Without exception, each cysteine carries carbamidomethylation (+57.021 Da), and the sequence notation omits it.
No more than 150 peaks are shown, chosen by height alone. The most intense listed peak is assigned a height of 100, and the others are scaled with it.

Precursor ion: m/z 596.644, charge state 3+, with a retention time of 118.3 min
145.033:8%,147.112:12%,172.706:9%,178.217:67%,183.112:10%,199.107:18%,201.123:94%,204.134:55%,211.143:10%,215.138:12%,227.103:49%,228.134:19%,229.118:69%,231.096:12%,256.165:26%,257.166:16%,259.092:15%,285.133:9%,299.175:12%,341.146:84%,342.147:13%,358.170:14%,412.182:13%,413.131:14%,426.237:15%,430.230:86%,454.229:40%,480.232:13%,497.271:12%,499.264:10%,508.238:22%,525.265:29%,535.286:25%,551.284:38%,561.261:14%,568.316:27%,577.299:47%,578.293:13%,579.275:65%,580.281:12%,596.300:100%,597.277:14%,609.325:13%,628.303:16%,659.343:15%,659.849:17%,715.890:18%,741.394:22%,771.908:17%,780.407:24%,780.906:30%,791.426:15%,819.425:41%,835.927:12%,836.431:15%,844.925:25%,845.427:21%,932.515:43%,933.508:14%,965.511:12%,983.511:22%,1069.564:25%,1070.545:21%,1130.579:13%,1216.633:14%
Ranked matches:
1. VEELTFHLLEFPEGK - 99%
PTMs: none
Formula: C84H126N18O25
Calculated monoisotopic mass: 1786.9142 Da
Bond coverage: 12 of 14
Protein: Calcium-independent phospholipase A2-gamma (PNPLA8, Q9NP80)
Species: Homo sapiens
Measured neutral mass: 1786.910 Da
Order not fixed by the main ion series: L9-E10, P12-E13
Marked peaks: 201.123 a2; 430.230 y4; 229.118 b2; 204.134 y2; 227.103 internal-PE; 577.299 y5; 932.515 y8; 819.425 y7; 780.906 y13++ isotope; 1069.564 y9; 844.925 y14++; 535.286 y9++; 780.407 y13++; 845.427 y14++ isotope; 715.890 y12++; 199.107 internal-PE-CO; 659.849 y11++ isotope; 259.092 internal-EE; 659.343 y11++; 836.431 y14-H2O++ isotope; 1216.633 y10; 215.138 internal-LT; 231.096 internal-EE-CO; 835.927 y14-H2O++; 147.112 y1; 499.264 internal-LTFH; 285.133 internal-FH

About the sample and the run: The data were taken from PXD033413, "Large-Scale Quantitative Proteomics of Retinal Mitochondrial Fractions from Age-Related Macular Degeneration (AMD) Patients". Derived from Homo sapiens. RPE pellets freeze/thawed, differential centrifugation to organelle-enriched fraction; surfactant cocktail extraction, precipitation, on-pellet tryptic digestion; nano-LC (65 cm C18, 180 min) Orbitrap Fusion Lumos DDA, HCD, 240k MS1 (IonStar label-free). Sample conditions: material: retinal pigment epithelium, organelle-enriched fraction; clinical group: early AMD (Minnesota Grading System stage 2). The digest was prepared with trypsin. For these measurements the instrument was Orbitrap Fusion Lumos.